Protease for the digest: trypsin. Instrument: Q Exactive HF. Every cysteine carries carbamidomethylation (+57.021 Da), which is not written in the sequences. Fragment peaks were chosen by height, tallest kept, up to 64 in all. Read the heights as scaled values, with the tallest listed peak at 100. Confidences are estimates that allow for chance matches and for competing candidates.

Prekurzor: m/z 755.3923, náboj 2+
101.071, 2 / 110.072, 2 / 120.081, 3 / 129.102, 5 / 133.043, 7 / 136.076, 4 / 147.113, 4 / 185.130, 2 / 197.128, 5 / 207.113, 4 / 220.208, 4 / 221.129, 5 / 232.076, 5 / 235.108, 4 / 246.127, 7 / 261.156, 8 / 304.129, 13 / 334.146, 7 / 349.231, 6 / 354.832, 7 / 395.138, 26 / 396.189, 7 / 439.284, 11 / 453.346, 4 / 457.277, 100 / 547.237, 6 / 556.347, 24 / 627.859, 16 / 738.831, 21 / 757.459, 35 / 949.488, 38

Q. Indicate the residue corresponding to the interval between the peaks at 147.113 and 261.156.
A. Delta = 114.043; match: asparagine (N) (residue mass 114.043).

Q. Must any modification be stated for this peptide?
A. Negative.

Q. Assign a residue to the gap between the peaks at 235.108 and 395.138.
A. Gap of 160.030 observed, consistent with residue mass 160.031 for cysteine (C) with carbamidomethylation.

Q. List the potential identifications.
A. YACILAFDVPVNK
ID confidence: 99%

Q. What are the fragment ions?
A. 457.277 is y4; 395.138 is b3; 556.347 is y5; 261.156 is y2; 133.043 is imm C(cam); 232.076 is AC internal; 129.102 is y1-H2O; 197.128 is VP internal; 136.076 is imm Y; 147.113 is y1; 207.113 is a2; 235.108 is b2; 120.081 is imm F; 185.130 is LA internal

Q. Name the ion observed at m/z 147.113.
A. m/z 147.113 represents y1, namely the last residue (K), charge 1+.

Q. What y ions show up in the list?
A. y1, y2, y4 and y5.

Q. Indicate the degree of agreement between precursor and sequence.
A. Computed m/z 755.3921, giving +0.2 ppm error.